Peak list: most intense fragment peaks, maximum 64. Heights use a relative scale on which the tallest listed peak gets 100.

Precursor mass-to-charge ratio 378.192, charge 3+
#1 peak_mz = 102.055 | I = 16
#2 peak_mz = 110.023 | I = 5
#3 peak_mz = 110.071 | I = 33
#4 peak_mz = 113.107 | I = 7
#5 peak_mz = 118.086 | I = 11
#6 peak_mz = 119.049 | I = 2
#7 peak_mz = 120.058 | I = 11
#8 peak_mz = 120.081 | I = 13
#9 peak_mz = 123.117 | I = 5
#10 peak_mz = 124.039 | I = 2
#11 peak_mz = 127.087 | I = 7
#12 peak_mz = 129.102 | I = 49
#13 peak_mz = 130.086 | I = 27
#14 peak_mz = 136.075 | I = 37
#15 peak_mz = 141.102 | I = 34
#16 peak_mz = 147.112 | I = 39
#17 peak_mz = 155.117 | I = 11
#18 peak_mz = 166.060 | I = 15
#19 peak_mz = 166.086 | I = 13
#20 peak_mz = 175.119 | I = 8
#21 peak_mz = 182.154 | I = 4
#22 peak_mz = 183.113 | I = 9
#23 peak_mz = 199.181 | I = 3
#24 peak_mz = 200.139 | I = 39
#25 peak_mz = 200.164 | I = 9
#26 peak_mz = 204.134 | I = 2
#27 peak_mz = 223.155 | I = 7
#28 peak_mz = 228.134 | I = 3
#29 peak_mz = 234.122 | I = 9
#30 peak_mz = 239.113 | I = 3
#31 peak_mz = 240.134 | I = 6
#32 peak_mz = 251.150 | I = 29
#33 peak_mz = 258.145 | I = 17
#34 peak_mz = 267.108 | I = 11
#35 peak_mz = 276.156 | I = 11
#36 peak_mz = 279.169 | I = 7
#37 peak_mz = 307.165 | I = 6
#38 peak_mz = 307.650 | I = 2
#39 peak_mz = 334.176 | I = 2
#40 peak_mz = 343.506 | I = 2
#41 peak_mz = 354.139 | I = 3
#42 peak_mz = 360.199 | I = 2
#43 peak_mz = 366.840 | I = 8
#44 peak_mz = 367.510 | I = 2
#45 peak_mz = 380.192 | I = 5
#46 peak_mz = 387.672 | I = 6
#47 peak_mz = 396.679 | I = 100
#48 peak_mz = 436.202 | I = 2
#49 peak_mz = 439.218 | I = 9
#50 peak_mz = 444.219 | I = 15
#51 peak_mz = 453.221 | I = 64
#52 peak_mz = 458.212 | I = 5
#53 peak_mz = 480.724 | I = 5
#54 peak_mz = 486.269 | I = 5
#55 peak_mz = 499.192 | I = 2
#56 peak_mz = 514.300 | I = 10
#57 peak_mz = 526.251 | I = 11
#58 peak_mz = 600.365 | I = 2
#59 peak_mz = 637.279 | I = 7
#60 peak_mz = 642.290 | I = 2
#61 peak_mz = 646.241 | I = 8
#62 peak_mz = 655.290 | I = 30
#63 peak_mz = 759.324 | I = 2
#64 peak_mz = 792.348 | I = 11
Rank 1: NIIHESYEK
Estimated confidence: high
Also possible: none found
PTMs: none | Molecular formula: C50H77N13O17 | Explained intensity: 69% | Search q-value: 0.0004 | Protein's organism: Dictyostelium discoideum | Neutral mass: 1131.554 Da | Order taken from the database: N1-I2
Fragment matches: 147.112 y1+, 276.156 y2+, 439.218 y3+, 526.251 y4+, 655.290 y5+, 792.348 y6+, 396.679 y6++, 453.221 y7++, 228.134 b2+, 129.102 y1-H2O+, 130.086 y1-NH3+, 258.145 y2-H2O+, 637.279 y5-H2O+, 387.672 y6-H2O++, 444.219 y7-H2O++, 200.139 a2+, 223.155 internal-IH-CO, 239.113 internal-HE-CO, 251.150 internal-IH, 267.108 internal-HE, 354.139 internal-HES, 380.192 internal-IHE, 102.055 immonium E, 110.071 immonium H, 136.075 immonium Y

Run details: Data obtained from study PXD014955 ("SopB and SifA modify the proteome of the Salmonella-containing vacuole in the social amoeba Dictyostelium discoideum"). The study covers Dictyostelium discoideum and Salmonella enterica subsp. enterica serovar Typhimurium str. 14028S. Protease: trypsin. The mass spectrometer used was Q Exactive, with HCD as the fragmentation method.